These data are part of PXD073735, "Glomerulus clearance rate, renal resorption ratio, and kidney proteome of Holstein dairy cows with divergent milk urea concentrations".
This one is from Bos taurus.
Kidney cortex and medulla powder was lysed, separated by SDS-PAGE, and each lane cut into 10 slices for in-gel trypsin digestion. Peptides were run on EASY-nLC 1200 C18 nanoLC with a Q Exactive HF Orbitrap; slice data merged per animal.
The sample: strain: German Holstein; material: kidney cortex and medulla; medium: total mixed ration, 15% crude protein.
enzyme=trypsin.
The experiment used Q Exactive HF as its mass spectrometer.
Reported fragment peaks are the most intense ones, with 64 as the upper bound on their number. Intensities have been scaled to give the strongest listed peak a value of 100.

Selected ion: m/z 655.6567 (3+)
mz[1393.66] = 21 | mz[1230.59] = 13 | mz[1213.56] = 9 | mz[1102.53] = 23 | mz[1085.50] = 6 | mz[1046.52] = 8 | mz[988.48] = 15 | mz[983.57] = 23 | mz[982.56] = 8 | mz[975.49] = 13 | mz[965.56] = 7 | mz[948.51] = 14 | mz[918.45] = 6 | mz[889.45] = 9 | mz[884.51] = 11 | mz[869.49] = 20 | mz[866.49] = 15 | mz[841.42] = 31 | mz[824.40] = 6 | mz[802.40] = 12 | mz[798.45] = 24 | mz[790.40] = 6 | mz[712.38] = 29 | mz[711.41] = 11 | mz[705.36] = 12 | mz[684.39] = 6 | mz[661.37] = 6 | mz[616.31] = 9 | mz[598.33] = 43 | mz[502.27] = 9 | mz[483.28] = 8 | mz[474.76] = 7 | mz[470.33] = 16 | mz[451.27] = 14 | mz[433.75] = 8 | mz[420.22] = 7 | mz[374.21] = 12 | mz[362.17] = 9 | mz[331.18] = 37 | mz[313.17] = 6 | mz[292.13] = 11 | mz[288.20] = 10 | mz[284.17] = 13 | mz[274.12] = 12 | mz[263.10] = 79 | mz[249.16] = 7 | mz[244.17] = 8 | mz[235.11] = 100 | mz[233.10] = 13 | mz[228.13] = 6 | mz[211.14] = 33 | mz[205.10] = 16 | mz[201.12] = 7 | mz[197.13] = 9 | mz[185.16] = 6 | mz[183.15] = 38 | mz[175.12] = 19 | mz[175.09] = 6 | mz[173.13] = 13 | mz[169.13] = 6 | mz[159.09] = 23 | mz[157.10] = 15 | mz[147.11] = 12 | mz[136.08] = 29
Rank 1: DFVPLYQNFENFYIR, 0.99
PTMs: none | Formula: C95H129N21O25 | Monoisotopic mass: 1963.9468 Da | Precursor mass error: +0.7 ppm | Matched intensity: 56% | Bonds covered: 12 of 14 | Precursor neutral mass: 1963.948 Da | Order not shown by the fragments: D1-F2, P4-L5
Ions assigned: 136.08 is immonium Y, 169.13 is internal VP-CO, 175.12 is y1, 183.15 is internal PL-CO, 197.13 is internal VP, 211.14 is internal PL, 235.11 is a2, 263.10 is b2, 288.20 is y2, 292.13 is internal YQ, 362.17 is b3, 374.21 is internal PLY, 451.27 is y3, 502.27 is internal PLYQ, 598.33 is y4, 712.38 is y5, 802.40 is y12²⁺, 824.40 is y6-NH3, 841.42 is y6, 988.48 is y7, 1085.50 is y8-NH3, 1102.53 is y8, 1213.56 is y9-NH3, 1230.59 is y9, 1393.66 is y10